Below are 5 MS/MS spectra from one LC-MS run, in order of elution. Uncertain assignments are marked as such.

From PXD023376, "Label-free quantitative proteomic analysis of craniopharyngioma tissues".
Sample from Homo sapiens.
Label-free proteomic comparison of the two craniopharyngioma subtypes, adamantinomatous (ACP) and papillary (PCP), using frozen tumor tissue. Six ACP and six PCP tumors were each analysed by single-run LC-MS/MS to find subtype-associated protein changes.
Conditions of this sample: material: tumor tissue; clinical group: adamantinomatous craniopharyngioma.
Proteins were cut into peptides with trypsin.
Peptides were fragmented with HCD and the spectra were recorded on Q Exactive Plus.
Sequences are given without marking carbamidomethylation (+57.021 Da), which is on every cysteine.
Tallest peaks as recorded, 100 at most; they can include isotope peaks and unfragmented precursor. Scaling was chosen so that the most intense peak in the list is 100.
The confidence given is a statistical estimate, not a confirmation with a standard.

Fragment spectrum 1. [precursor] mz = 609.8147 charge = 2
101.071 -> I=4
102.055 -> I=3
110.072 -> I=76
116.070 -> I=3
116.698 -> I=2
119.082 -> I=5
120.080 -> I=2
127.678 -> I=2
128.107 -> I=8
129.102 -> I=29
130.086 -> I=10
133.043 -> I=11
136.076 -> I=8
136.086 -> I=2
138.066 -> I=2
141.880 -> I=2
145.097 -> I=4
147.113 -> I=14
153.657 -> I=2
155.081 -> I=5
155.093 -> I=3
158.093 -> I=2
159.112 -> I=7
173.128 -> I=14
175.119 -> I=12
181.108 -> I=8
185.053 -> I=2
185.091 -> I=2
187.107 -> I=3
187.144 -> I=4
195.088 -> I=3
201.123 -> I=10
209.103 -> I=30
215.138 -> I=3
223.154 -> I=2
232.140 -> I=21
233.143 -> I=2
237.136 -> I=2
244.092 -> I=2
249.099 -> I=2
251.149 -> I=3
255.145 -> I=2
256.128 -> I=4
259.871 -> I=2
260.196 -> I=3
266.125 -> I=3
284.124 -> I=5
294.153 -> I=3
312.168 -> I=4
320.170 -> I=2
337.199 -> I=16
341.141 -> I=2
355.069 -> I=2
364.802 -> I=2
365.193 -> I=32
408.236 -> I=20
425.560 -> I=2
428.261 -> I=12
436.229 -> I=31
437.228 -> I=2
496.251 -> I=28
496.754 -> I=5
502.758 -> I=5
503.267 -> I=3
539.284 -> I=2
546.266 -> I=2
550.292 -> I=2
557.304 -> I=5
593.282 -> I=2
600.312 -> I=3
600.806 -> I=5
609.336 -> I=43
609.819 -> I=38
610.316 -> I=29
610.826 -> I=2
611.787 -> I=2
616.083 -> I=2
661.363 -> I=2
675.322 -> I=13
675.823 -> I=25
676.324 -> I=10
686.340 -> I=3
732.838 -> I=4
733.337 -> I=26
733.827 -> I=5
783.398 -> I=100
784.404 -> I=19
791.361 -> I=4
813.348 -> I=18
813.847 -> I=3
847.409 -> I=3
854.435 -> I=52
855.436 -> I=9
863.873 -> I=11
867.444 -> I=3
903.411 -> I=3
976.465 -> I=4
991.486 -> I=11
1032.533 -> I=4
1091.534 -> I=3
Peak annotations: [(175.12, "y1 +R"), (428.26, "y4 +VGP"), (557.30, "y5 +E"), (686.34, "y6 +E"), (783.40, "y7 +P"), (854.44, "y8 +A"), (991.49, "y9 +H"), (496.25, "y9^2"), (365.19, "b4"), (436.23, "b5 +A"), (791.36, "b8 +PEE"), (158.09, "y1-NH3"), (255.15, "y2-NH3"), (312.17, "y3-NH3"), (101.07, "a2"), (337.20, "a4"), (408.24, "a5"), (600.81, "precursor-H2O^2"), (155.08, "internal GP"), (181.11, "internal HA-CO"), (209.10, "internal HA"), (237.14, "internal VH"), (294.15, "internal GVH"), (102.06, "imm(E)"), (110.07, "imm(H)"), (437.23, "b5 isotope"), (496.75, "y9^2 isotope"), (784.40, "y7 isotope"), (855.44, "y8 isotope")]
First choice: AGVHAPEEVGPR (prob. 99%)

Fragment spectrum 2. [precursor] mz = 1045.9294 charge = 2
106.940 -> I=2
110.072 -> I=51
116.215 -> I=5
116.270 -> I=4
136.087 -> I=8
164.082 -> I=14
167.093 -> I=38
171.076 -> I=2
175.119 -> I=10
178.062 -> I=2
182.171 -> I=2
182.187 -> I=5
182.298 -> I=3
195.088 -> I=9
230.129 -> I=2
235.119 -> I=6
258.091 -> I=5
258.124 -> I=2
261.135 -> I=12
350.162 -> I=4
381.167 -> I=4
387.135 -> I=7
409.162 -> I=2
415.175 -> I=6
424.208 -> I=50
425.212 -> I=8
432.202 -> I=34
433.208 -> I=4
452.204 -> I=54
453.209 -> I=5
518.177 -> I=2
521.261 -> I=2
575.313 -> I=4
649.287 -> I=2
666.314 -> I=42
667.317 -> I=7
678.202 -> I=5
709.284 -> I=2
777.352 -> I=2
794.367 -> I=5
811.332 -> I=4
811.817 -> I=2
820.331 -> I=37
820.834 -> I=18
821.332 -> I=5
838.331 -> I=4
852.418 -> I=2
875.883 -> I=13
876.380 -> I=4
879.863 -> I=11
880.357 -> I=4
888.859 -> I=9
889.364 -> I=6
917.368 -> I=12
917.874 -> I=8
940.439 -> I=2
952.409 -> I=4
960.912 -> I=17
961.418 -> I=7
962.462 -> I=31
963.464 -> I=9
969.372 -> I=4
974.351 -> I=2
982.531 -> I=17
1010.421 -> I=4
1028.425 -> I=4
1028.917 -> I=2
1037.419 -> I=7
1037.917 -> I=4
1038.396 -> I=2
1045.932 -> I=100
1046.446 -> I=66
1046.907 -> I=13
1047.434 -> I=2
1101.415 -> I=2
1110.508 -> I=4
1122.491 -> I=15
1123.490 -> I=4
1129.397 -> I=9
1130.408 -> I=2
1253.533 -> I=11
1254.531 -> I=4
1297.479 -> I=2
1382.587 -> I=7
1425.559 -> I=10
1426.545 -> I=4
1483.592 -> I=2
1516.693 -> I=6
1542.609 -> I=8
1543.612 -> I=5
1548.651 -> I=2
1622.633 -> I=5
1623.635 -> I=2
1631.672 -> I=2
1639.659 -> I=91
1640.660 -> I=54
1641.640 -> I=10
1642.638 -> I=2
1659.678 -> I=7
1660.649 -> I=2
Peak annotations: [(175.12, "y1 +R"), (432.20, "y3 +PC"), (666.31, "y5 +PH"), (794.37, "y6 +Q"), (962.46, "y8 +PA"), (1122.49, "y9 +C"), (1253.53, "y10 +M"), (1382.59, "y11 +E"), (1542.61, "y12 +C"), (1639.66, "y13 +P"), (820.33, "y13^2"), (888.86, "y14^2 +H"), (917.37, "y15^2 +G"), (1010.42, "y16^2 +W"), (258.12, "b2 +AW"), (452.20, "b4 +GH"), (709.28, "b6 +PC"), (838.33, "b7 +E"), (969.37, "b8 +M"), (1129.40, "b9 +C"), (1297.48, "b11 +PA"), (1425.56, "b12 +Q"), (1659.68, "b14 +PH"), (415.18, "y3-NH3"), (649.29, "y5-NH3"), (777.35, "y6-NH3"), (1622.63, "y13-NH3"), (811.33, "y13-H2O^2"), (811.82, "y13-NH3^2"), (879.86, "y14-H2O^2"), (1641.64, "b14-H2O"), (230.13, "a2"), (424.21, "a4"), (1631.67, "a14"), (1037.42, "precursor-NH3^2"), (1045.93, "precursor^2"), (167.09, "internal GH-CO"), (195.09, "internal GH"), (235.12, "internal HP"), (258.09, "internal PC"), (381.17, "internal WGH"), (387.14, "internal PCE"), (518.18, "internal PCEM"), (678.20, "internal PCEMC"), (110.07, "imm(H)"), (425.21, "a4 isotope"), (433.21, "y3 isotope"), (453.21, "b4 isotope"), (667.32, "y5 isotope"), (820.83, "y13^2 isotope"), (821.33, "y13^2 2nd isotope"), (889.36, "y14^2 isotope"), (917.87, "y15^2 isotope"), (963.46, "y8 isotope"), (1037.92, "precursor-NH3^2 isotope"), (1123.49, "y9 isotope"), (1130.41, "b9 isotope"), (1254.53, "y10 isotope"), (1543.61, "y12 isotope"), (1623.64, "y13-NH3 isotope"), (1640.66, "y13 isotope"), (1642.64, "b14-H2O isotope")]
First choice: AWGHPCEMCPAQPHPCR (prob. 99%)

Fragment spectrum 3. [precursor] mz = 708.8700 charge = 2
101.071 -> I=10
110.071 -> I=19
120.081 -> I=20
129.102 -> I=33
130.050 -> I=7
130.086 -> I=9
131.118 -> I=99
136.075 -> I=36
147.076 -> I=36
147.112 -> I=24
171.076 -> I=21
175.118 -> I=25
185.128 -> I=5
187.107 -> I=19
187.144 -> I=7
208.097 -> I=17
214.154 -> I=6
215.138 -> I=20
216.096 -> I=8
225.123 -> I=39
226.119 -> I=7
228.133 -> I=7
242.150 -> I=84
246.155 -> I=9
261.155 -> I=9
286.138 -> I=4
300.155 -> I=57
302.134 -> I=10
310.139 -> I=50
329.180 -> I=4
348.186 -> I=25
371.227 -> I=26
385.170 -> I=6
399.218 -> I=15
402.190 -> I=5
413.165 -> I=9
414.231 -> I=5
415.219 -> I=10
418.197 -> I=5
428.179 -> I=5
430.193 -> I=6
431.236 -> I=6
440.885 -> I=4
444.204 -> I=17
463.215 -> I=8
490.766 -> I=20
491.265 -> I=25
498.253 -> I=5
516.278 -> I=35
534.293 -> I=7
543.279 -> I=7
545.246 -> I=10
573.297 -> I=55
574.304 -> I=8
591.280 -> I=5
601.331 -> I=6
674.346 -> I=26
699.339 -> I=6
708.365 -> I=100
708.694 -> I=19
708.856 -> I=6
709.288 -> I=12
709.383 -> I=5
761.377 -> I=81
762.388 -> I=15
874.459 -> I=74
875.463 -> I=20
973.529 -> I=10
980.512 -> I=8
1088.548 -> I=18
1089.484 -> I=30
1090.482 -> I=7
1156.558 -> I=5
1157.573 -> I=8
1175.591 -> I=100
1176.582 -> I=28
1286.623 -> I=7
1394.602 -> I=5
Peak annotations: [(147.11, "y1 +K"), (261.16, "y2 +N"), (348.19, "y3 +S"), (516.28, "y5 +PA"), (573.30, "y6 +G"), (674.35, "y7 +T"), (761.38, "y8 +S"), (874.46, "y9 +L"), (973.53, "y10 +V"), (1088.55, "y11 +D"), (1175.59, "y12 +S"), (242.15, "b2 +LQ"), (329.18, "b3 +S"), (444.20, "b4 +D"), (543.28, "b5 +V"), (129.10, "y1-H2O"), (130.09, "y1-NH3"), (1157.57, "y12-H2O"), (1286.62, "y13-NH3"), (225.12, "b2-NH3"), (980.51, "b10-H2O"), (214.15, "a2"), (216.10, "internal QS"), (226.12, "internal GPA"), (302.13, "internal SDV"), (415.22, "internal SDVL"), (430.19, "internal QSDV"), (101.07, "imm(Q)"), (574.30, "y6 isotope"), (875.46, "y9 isotope")]
First choice: LQSDVLSTGPASNK (prob. 99%)

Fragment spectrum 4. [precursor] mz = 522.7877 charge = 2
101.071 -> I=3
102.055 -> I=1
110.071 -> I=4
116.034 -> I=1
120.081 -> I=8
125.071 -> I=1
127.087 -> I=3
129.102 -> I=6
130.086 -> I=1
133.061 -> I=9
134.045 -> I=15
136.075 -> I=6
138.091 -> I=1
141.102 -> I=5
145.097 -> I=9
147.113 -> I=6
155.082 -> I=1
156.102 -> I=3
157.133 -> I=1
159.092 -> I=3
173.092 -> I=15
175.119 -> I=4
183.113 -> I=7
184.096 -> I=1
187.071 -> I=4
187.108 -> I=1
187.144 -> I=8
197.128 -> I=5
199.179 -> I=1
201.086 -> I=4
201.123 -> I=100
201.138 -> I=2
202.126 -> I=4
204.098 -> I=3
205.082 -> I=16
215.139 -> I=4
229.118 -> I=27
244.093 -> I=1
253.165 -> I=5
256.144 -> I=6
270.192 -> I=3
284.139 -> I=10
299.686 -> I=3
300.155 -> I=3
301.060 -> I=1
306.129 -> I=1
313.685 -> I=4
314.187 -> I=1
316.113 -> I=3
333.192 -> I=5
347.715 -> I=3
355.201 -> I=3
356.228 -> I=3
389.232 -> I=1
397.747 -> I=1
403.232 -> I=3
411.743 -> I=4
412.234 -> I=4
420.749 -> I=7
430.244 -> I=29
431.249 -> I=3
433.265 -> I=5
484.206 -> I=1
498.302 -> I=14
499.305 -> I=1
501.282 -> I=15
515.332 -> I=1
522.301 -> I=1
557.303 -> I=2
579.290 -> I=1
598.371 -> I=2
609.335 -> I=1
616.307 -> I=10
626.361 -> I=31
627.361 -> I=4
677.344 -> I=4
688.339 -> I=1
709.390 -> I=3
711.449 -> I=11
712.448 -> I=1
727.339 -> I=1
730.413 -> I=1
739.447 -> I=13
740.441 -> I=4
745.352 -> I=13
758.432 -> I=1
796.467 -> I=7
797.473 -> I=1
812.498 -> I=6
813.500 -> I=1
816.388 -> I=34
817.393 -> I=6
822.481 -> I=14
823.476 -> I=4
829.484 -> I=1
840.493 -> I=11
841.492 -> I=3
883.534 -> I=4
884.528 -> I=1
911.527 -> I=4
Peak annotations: [(175.12, "y1 +R"), (333.19, "y3 +SA"), (430.24, "y4 +P"), (173.09, "b2 +TA"), (412.23, "y4-H2O"), (155.08, "b2-H2O"), (355.20, "b4-H2O"), (145.10, "a2"), (102.06, "imm(E)"), (431.25, "y4 isotope")]
First choice: TAVTELPSAR (prob. 65%); ERRTAPWK with an M+1 precursor (prob. 10%); something unlisted (prob. 25%)
More than one sequence is compatible with the scan.

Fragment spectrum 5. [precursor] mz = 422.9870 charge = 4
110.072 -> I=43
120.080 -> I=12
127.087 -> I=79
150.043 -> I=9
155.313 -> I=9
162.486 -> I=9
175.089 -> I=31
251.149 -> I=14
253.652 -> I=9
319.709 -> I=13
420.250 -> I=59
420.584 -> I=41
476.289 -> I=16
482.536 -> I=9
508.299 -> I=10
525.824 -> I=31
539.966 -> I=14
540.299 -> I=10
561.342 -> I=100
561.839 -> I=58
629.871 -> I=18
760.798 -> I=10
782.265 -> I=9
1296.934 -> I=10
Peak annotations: [(319.71, "y5^2"), (476.29, "y8^2 +LAE"), (525.82, "y9^2 +V"), (561.34, "y10^2 +A"), (629.87, "y11^2 +H"), (420.25, "y11^3"), (539.97, "y14^3 +MDL"), (508.30, "y4-NH3"), (175.09, "a2"), (251.15, "internal LH"), (110.07, "imm(H)"), (420.58, "y11^3 isotope"), (540.30, "y14^3 isotope"), (561.84, "y10^2 isotope")]
First choice: AMDLHAVLAELPRPR (prob. 90%)